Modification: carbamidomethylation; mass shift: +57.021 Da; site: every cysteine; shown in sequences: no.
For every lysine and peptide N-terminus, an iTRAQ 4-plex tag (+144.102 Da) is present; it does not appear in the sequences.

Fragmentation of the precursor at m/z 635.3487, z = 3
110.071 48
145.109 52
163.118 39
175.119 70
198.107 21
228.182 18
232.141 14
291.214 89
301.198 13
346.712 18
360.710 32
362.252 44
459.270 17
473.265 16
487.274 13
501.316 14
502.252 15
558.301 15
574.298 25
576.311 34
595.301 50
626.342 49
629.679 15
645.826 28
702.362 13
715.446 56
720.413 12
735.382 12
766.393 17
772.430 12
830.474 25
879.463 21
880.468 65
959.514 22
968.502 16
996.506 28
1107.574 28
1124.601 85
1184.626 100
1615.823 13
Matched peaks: y1 +R (175.119), y4 +QVV (501.316), y6 +TL (715.446), y7 +D (830.474), y8 +E (959.514), y10 +PQ (1184.626), y12(2+) +SK (772.430), y13(3+) +E (558.301), b1 +S (232.141), b4 +ESK (720.413), b4(2+) (360.710), b6(2+) +PQ (473.265), b8(2+) +ED (595.301), b9(2+) +T (645.826), b10(2+) +L (702.362), b11(2+) +Q (766.393), prec-17(3+) (629.679), cleaved tag (145.109)
Leading candidate: SESKPQEDTLQVVR
Estimated probability: 99%
Precursor error: -0.6 ppm
Share of listed intensity explained: 44%
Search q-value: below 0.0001
Species: Mus musculus

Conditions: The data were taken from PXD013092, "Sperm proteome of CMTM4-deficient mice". Biological source: Mus musculus. Conditions of this sample: material: sperm; itraq mix: Cmtm4 knockout and wild type. Proteins were cut into peptides with trypsin. The mass spectrometer used for acquisition was Q Exactive.